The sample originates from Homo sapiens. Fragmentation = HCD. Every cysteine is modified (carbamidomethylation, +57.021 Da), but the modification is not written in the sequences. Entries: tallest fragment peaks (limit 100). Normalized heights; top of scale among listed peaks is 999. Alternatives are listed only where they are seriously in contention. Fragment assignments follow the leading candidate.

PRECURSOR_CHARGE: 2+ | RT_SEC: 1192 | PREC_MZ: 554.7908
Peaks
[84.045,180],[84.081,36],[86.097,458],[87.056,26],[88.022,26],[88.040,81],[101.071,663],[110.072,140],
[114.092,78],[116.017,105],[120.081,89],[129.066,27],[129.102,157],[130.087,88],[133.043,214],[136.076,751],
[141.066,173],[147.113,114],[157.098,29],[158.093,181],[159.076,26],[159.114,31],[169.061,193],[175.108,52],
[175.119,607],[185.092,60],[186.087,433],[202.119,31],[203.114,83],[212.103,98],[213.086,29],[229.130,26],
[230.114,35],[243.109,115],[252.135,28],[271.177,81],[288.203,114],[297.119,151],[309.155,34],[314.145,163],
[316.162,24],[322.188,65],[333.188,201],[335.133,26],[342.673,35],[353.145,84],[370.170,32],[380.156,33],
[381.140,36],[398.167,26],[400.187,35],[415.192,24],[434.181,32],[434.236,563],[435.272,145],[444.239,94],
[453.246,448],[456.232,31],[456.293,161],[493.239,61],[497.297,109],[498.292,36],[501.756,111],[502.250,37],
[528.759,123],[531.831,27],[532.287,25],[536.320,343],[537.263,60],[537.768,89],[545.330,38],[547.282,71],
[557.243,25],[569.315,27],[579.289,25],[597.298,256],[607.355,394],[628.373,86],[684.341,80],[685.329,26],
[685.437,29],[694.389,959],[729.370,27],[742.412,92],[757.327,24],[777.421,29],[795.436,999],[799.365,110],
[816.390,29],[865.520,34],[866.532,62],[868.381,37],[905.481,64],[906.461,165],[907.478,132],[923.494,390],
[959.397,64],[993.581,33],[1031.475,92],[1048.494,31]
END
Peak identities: 84.045: Imm-Q-NH3, 86.097: Imm-L/I, 87.056: Imm-N, 101.071: Imm-Q, 120.081: Imm-F, 141.066: int. SA-H2O, 158.093: a2, 159.076: int. SA, 169.061: b2-NH3, 175.119: y1, 186.087: b2, 202.119: int. QT-CO, 212.103: int. QT-H2O, 230.114: int. QT, 243.109: int. NQ, 271.177: y2-NH3, 288.203: y2, 297.119: b3-NH3, 314.145: b3, 398.167: b4-NH3, 415.192: b4, 435.272: y3, 453.246: y8-H2O²⁺, 536.320: y4, 607.355: y5, 694.389: y6, 777.421: y7-H2O, 795.436: y7, 905.481: y8-H2O, 906.461: y8-NH3, 923.494: y8
Peptide call: ANQTSATFLR - 99%
Modifications: none | Calculated mass: 1107.5673 Da | Error: -0.2 ppm | Protein match: 26S proteasome regulatory subunit 4 (PSMC1, P62191) | Residues: 240-249 | Taxon: Homo sapiens